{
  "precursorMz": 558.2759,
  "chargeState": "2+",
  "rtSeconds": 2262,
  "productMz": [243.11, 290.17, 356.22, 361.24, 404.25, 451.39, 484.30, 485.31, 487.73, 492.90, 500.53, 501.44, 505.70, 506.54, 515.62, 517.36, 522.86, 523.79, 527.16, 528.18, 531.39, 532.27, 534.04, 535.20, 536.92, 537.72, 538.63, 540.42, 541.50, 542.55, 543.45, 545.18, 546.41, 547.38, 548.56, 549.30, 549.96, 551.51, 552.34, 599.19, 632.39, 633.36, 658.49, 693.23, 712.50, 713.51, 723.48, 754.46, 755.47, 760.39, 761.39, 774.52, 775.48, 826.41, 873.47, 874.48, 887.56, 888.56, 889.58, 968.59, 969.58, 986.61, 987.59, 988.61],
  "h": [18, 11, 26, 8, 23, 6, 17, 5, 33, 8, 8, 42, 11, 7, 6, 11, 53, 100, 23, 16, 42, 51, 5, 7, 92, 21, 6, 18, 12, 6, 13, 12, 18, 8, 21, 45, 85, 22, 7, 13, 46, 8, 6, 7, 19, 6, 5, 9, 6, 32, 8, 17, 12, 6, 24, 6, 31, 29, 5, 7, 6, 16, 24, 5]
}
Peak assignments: b2 = 243.11, y2 = 290.17, b3 = 356.22, y3 = 404.25, b4 = 484.30, b4 isotope = 485.31, y8++ = 501.44, y4 = 517.36, parent-H2O++ = 549.30, b5 = 599.19, y5 = 632.39, y5 isotope = 633.36, b6 = 712.50, b6 isotope = 713.51, y6 = 760.39, y6 isotope = 761.39, b7 = 826.41, y7 = 873.47, y7 isotope = 874.48
Possible identities:
1) [+43.0058]-AQLQDLNDR	90%
PTMs: carbamylation on the N-terminus | Calculated monoisotopic mass: 1114.5367 Da | From protein: Neurofilament light polypeptide (Nefl, P08551) | Measured neutral mass: 1114.537 Da | Order not fixed by the main ion series: D8-R9

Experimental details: The sample derives from Mus musculus. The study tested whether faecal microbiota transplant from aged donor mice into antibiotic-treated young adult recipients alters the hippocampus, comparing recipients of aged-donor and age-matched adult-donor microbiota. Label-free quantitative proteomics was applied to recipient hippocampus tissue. The proteins had been digested by trypsin. Run on Orbitrap Fusion ETD, fragmented with CID. Fragment masses are of low resolution, good to about 0.5 m/z.